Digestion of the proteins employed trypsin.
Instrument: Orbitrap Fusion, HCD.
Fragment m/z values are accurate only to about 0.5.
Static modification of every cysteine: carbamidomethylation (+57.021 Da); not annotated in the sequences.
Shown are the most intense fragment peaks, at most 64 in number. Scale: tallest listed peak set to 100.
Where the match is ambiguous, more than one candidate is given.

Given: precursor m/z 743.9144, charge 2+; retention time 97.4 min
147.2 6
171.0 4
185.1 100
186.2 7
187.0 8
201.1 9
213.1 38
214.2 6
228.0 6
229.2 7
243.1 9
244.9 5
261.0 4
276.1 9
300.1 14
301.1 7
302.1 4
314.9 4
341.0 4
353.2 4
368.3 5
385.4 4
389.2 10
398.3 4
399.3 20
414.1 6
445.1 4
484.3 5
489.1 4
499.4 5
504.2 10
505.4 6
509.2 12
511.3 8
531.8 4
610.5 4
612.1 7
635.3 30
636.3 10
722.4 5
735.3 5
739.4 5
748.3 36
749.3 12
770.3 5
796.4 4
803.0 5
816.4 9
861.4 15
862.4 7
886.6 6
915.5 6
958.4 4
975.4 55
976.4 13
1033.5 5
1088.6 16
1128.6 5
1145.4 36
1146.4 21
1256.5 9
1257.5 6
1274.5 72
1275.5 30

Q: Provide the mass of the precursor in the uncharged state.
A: Multiplying (m/z − 1.00728) by 2 gives a neutral mass of 1485.814 Da.

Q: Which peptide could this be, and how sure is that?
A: VIEGLNLIMDLEK
Reliability: 99%

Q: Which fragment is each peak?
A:
y1	147.2
y2	276.1
y3	389.2
y4	504.2
y5	635.3
y6	748.3
y7	861.4
y8	975.4
y9	1088.6
y10	1145.4
y11	1274.5
b2	213.1
b4	399.3
b7	739.4
y8-17	958.4
y10-17	1128.6
y11-18	1256.5
b7-17	722.4
a2	185.1
a5	484.3
y5 iso1	636.3
y6 iso1	749.3
y7 iso1	862.4
y8 iso1	976.4
y10 iso1	1146.4
y11 iso1	1275.5

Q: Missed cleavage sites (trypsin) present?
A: Missed sites: 0.

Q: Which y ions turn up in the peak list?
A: y1, y2, y3, y4, y5, y6, y7, y8, y9, y10 and y11.

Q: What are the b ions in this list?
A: b2, b4 and b7.

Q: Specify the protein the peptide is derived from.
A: Peptidyl-prolyl cis-trans isomerase (HMPREF0389_00359, D6GS03), residues 127 to 139.